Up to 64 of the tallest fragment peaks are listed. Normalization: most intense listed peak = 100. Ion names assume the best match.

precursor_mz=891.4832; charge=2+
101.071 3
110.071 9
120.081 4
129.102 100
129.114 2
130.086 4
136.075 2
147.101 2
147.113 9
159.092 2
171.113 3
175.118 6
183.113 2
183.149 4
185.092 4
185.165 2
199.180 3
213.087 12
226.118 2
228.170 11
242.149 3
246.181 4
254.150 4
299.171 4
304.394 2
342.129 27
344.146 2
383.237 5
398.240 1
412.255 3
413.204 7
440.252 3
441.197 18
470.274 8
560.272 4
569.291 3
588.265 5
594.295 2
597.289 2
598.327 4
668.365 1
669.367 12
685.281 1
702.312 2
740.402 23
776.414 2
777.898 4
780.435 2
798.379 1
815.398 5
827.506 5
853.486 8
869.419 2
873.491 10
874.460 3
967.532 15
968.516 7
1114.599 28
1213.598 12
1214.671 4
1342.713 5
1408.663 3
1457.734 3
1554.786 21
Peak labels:
101.071: Imm-Q
110.071: Imm-H
120.081: Imm-F
129.102: y1-H2O
130.086: y1-NH3
147.113: y1
228.170: b2
246.181: y2
299.171: int(NLA)
342.129: int(PDE)
344.146: int(DEV)
383.237: y3
412.255: a4
440.252: b4
441.197: int(PDEV)
470.274: y4
569.291: b5
588.265: int(PDEVF)
598.327: y5
668.365: b6
669.367: y6
702.312: int(PDEVFN)
740.402: y7
777.898: y14^2
853.486: y8
967.532: y9
1114.599: y10
1342.713: y12
1457.734: y13
1554.786: y14
Rank 1: VKPDEVFNLAAQSHVK
Estimated confidence: 0.99
Lower-ranked matches: n/a
Modified residues: none | Elemental formula: C80H128N22O24 | Calculated mass: 1780.9472 Da | Mass error: +2.6 ppm | Cleavages seen: 14 of 15 | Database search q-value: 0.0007

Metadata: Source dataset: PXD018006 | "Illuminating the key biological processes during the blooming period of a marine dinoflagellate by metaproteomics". The sample is from Prorocentrum donghaiense. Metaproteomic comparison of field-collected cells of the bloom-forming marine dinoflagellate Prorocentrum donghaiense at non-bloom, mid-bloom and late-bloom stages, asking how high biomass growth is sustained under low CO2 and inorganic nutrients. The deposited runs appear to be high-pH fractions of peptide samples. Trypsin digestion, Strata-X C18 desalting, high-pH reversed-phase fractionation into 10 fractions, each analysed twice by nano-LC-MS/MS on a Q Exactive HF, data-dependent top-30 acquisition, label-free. Recorded for this sample: material: cells (field phytoplankton); setting: coastal sea, dinoflagellate bloom area; extract: tryptic peptides, high-pH reversed-phase fraction. Protease for the digest: trypsin. MS instrument: Q Exactive HF | fragmentation: HCD.